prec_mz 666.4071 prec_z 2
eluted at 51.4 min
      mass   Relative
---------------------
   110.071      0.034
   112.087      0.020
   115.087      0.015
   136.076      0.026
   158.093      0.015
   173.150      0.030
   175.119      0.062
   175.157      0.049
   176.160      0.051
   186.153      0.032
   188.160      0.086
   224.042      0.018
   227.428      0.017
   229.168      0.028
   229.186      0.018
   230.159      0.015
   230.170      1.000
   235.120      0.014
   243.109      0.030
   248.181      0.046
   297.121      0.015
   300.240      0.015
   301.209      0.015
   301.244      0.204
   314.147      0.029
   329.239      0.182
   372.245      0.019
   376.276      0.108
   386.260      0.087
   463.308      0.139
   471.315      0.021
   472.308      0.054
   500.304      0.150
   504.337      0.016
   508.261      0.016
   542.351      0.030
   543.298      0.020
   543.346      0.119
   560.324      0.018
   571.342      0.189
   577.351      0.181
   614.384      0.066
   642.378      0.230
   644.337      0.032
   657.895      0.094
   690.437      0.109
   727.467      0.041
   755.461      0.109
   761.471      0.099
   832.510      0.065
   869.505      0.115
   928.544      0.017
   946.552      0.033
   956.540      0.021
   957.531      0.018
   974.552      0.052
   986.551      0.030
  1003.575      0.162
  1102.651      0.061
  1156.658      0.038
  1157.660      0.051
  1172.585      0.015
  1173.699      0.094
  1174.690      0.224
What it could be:
  [+229.1629]-VGNAALNSK[+229.1629] | 99%
Calculated mass: 1330.7974 Da | Error: +1.7 ppm | Bonds covered: 8 of 8 | From protein: 5-aminolevulinate synthase, erythroid-specific, mitochondrial (ALAS2, P22557) | Taxon: Homo sapiens
Peak assignments:
376.276 y1
463.308 y2
577.351 y3
690.437 y4
761.471 y5
832.510 y6
946.552 y7
1003.575 y8
329.239 b1
386.260 b2
500.304 b3
571.342 b4
642.378 b5
755.461 b6
869.505 b7
956.540 b8
560.324 y3-NH3
928.544 y7-H2O
986.551 y8-NH3
301.244 a1
472.308 a3
543.346 a4
614.384 a5
727.467 a6
657.895 prec-NH3 2+
243.109 internal GNA
314.147 internal GNAA
230.170 tag ion

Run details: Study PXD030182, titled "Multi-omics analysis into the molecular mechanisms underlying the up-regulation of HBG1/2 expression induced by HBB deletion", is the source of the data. Species sampled: Homo sapiens. Recorded for this sample: strain: HUDEP2; material: cells; mixed conditions: wild type and HBB knockout. The protease used was trypsin. Run on LTQ Orbitrap, fragmented with HCD.